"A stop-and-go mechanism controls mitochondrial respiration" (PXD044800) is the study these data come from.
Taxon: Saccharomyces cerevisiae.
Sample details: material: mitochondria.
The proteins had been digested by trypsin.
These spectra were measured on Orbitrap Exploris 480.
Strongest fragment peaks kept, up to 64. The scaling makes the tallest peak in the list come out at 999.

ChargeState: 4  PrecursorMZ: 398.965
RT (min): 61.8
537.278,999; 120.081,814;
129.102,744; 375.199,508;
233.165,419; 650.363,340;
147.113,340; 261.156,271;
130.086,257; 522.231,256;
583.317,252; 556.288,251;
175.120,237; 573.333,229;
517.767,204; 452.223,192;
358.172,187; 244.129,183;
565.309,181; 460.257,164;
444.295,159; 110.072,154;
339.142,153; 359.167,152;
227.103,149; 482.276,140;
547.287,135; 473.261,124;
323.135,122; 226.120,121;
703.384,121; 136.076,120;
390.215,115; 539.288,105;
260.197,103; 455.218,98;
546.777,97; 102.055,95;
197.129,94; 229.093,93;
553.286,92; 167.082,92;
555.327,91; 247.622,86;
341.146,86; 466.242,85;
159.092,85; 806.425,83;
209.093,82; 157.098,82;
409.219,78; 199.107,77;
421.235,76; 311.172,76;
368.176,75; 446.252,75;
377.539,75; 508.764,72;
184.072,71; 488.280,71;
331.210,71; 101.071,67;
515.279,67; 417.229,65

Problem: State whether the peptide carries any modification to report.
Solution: No, none.

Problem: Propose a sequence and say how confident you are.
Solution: {"NSHIKPELDALNNK": "99%"}

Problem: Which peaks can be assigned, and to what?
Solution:
147.113	y1
261.156	y2
375.199	y3
488.280	y4
339.142	b3
452.223	b4
806.425	b7
460.257	b8++
517.767	b9++
553.286	b10++
129.102	y1-H2O
130.086	y1-NH3
244.129	y2-NH3
358.172	y3-NH3
184.072	b2-H2O
508.764	b9-H2O++
102.055	E immonium
110.072	H immonium

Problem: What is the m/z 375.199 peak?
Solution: It is y3 at m/z 375.199: the last 3 residues (NNK), charge 1+.

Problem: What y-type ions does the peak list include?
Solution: y1, y2, y3 and y4.

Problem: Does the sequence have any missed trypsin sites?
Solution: Zero.